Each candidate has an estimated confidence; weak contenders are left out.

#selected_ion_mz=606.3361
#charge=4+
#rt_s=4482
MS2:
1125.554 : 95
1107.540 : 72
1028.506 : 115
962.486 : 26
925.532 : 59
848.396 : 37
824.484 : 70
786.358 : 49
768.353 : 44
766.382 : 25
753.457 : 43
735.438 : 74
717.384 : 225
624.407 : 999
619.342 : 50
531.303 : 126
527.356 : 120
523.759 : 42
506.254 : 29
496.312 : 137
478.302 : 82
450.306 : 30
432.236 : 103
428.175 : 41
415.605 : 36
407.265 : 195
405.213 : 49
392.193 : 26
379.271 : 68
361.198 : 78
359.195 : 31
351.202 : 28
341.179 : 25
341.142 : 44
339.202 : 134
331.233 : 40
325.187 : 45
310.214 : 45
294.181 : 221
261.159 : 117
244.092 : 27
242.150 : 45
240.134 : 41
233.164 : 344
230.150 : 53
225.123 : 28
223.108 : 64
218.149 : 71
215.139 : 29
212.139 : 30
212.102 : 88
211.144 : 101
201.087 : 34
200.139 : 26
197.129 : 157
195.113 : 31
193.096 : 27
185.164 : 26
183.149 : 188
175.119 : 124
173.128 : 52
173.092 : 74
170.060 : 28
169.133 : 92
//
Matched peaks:
200.139 → y2-H2O
218.149 → y2
233.164 → a2
261.159 → b2
294.181 → internal PPV
310.214 → internal PVI
331.233 → y3
339.202 → internal PIQ
341.142 → internal EPN
407.265 → internal PPVI
428.175 → internal PNES
478.302 → internal PPVIA
523.759 → b9^2
527.356 → y5
619.342 → b5
624.407 → y6
735.438 → y7-H2O
824.484 → y8
925.532 → y9
1028.506 → b9-H2O
1125.554 → b10-H2O
Rank 1: LFTKEPNESPIQLTAEPPVIAK
P(correct): 0.90
Modified residues: none
Molecular formula: C111H180N26O34
Theoretical neutral mass: 2421.3155 Da
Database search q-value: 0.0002
Source protein: DEAD-box ATP-dependent RNA helicase CshA (cshA, A0A0B6AW52)
Location: 421-442
Taxon: Priestia megaterium
Measured neutral mass: 2421.315 Da
Residues whose order the peaks leave open: L1-F2, T3-E5, P6-S9, P10-L13, A15-E16, P18-V19, A21-K22

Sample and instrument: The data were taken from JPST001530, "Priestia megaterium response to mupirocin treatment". Sample source (organism): Priestia megaterium NBRC 15308 = ATCC 14581. The sample was digested using trypsin. Recorded on Q Exactive.